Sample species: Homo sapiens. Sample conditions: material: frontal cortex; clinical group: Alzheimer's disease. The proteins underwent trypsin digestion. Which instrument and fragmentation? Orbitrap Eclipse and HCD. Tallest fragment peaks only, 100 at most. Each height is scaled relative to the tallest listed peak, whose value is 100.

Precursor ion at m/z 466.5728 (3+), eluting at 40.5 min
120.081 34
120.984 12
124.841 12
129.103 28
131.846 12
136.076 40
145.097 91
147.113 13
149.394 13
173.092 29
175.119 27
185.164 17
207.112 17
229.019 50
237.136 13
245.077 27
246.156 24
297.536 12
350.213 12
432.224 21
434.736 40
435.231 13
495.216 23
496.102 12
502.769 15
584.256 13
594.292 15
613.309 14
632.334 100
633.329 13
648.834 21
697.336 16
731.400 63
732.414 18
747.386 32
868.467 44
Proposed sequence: TADEIHVTVGEAR
How sure: secure, 99%
Alternative assignments: none in contention
Precursor mass error: +1.4 ppm | Share of listed intensity explained: 56% | Bonds covered: 8 of 12 | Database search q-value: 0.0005 | Neutral mass: 1396.697 Da | Order not shown by the fragments: D3-I5, T8-V9, G10-E11
Peak identities: 175.119: y1 +R | 246.156: y2 +A | 432.224: y4 +GE | 632.334: y6 +TV | 731.400: y7 +V | 868.467: y8 +H | 434.736: y8^2+ | 613.309: y11^2+ +DEI | 648.834: y12^2+ +A | 173.092: b2 +TA | 145.097: a2 | 237.136: int HV | 245.077: int DE | 495.216: int DEIH